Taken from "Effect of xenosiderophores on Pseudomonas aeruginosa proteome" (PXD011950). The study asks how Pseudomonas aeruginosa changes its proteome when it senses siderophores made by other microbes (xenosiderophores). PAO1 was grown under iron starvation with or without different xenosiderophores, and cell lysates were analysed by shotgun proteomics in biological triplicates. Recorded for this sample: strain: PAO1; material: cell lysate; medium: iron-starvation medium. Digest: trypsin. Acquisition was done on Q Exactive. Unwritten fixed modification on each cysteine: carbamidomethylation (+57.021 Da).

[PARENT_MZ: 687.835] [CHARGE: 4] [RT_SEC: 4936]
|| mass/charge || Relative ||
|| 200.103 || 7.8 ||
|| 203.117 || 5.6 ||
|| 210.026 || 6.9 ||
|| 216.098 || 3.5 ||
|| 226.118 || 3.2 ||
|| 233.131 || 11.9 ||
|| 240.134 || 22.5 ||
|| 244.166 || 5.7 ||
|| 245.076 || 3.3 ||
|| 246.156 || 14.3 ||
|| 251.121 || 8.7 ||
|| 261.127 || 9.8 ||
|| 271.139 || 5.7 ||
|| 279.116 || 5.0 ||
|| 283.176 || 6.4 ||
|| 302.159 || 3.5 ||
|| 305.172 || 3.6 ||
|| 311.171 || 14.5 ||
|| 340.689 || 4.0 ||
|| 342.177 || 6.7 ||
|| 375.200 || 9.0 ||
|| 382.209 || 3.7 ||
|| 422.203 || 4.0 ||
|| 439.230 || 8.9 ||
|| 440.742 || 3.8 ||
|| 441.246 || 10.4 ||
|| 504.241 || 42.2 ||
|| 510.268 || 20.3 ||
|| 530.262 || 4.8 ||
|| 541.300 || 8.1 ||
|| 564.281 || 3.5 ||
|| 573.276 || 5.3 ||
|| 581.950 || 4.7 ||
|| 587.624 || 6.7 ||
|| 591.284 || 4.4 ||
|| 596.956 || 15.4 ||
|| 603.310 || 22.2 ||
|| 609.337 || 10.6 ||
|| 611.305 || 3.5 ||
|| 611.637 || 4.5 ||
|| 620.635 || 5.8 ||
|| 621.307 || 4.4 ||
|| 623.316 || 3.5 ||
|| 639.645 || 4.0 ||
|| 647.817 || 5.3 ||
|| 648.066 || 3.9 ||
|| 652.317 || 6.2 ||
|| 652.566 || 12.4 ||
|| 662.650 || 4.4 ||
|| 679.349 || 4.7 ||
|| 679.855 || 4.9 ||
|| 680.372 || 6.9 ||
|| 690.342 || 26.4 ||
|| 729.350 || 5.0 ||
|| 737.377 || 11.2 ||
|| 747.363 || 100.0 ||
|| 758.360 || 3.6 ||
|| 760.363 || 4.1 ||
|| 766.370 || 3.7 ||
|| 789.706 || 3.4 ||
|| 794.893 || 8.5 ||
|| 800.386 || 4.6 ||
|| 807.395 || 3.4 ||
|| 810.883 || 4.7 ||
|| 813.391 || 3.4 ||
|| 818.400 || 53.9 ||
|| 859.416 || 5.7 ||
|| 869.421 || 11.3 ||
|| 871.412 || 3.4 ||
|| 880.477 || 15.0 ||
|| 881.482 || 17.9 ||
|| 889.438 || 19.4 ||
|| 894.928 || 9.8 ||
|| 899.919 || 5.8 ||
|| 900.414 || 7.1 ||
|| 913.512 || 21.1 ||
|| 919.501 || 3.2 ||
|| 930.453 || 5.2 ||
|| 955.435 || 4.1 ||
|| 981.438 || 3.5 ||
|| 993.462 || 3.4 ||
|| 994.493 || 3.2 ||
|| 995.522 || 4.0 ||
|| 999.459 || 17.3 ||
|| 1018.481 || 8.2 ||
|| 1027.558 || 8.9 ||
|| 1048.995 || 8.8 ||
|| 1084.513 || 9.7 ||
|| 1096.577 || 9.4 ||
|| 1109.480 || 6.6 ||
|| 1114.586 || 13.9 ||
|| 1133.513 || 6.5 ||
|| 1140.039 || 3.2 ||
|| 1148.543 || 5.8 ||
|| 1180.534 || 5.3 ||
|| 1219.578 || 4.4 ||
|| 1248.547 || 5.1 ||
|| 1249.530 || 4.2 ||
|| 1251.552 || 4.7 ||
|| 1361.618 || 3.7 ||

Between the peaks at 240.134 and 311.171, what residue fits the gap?
It works out to 71.037, which fits alanine (A) (residue mass 71.037).

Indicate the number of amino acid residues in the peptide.
Residues: 28.

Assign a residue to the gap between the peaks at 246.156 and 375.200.
The observed gap, 129.044, agrees with the residue mass of glutamate (E), 129.043.

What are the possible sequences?
AAPAAAQAVAQGHDKLDDEAAGSVEEAR (high)

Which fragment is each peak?
200.103: int AQ, 216.098: int AGS, 240.134: b3, 245.076: int DE, 246.156: y2, 271.139: int AAQ, 283.176: a4, 302.159: y5++, 311.171: b4, 342.177: int AAAQ, 375.200: y3, 382.209: b5, 439.230: int PAAAQ, 504.241: y4, 510.268: int PAAAQA, 564.281: b7-NH3, 603.310: y5, 620.635: b19+++, 621.307: b14-H2O++, 652.317: y26++++, 652.566: y26++++ M+1, 690.342: y6, 729.350: y7-H2O, 747.363: y7, 789.706: y23+++, 800.386: y8-H2O, 813.391: y24+++, 818.400: y8, 869.421: y26+++, 889.438: y9, 899.919: y17++, 900.414: y17++ M+1, 930.453: b19++, 955.435: y18-NH3++, 999.459: y19++, 1018.481: y10, 1048.995: y20++, 1084.513: y21++, 1133.513: y11, 1140.039: y22-NH3++, 1148.543: y22++, 1219.578: y24++, 1361.618: y13